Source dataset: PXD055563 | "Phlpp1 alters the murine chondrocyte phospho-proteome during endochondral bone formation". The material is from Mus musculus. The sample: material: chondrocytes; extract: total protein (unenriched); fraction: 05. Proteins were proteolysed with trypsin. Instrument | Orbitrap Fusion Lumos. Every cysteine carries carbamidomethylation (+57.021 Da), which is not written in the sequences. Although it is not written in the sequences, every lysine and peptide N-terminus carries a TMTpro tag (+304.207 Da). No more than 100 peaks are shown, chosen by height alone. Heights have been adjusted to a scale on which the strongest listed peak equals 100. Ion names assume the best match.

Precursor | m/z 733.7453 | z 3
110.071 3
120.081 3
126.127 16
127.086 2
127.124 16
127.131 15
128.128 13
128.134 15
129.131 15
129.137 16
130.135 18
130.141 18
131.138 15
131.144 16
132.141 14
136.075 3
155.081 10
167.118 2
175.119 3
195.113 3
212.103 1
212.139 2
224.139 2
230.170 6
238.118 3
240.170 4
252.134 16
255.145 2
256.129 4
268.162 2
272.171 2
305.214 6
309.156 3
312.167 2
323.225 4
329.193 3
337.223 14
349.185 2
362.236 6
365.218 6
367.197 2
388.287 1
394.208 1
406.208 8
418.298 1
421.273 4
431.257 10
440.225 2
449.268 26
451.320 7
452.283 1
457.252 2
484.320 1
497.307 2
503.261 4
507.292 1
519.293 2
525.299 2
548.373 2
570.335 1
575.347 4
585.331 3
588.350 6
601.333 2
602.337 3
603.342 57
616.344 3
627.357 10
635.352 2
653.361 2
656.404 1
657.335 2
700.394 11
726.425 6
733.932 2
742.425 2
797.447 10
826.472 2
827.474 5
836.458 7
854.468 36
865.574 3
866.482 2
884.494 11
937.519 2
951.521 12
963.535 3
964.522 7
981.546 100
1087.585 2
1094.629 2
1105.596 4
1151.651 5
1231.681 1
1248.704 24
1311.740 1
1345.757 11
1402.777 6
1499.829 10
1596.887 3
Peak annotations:
175.119  y1 +R
272.171  y2 +P
329.193  y3 +G
457.252  y4 +Q
570.335  y5 +L
627.357  y6 +G
726.425  y7 +V
827.474  y8 +T
884.494  y9 +G
981.546  y10 +P
1094.629  y11 +I
1151.651  y12 +G
1248.704  y13 +P
1345.757  y14 +P
1402.777  y15 +G
1499.829  y16 +P
1596.887  y17 +P
362.236  b1 +G
449.268  b2 +S
603.342  b4 +PG
700.394  b5 +P
797.447  b6 +P
854.468  b7 +G
951.521  b8 +P
1105.596  b10 +PG
255.145  y2-NH3
312.167  y3-NH3
440.225  y4-NH3
866.482  y9-H2O
963.535  y10-H2O
964.522  y10-NH3
1231.681  y13-NH3
616.344  y13-NH3^2
431.257  b2-H2O
585.331  b4-H2O
836.458  b7-H2O
1087.585  b10-H2O
421.273  a2
575.347  a4
826.472  a7
127.086  internal-PG-CO
155.081  internal-PG
167.118  internal-PP-CO
195.113  internal-PP
238.118  internal-PGT-H2O
252.134  internal-PGP
256.129  internal-PGT
309.156  internal-GPPG
349.185  internal-PGPP
365.218  internal-PPGI
406.208  internal-PGPPG
503.261  internal-PGPPGP
519.293  internal-PGPPGI
525.299  internal-PGTVGL
305.214  whole tag
126.127  reporter ion
127.124  reporter ion
127.131  reporter ion
128.128  reporter ion
128.134  reporter ion
129.131  reporter ion
129.137  reporter ion
130.135  reporter ion
130.141  reporter ion
131.138  reporter ion
131.144  reporter ion
132.141  reporter ion
Leading candidate: GSPGPPGPPGIPGTVGLQGPR (prob. 0.99)
Modified residues: only the fixed ones | Molecular formula: C92[13C]7H160N26[15N]2O28 | Share of listed intensity explained: 88% | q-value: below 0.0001 | Neutral mass: 2198.214 Da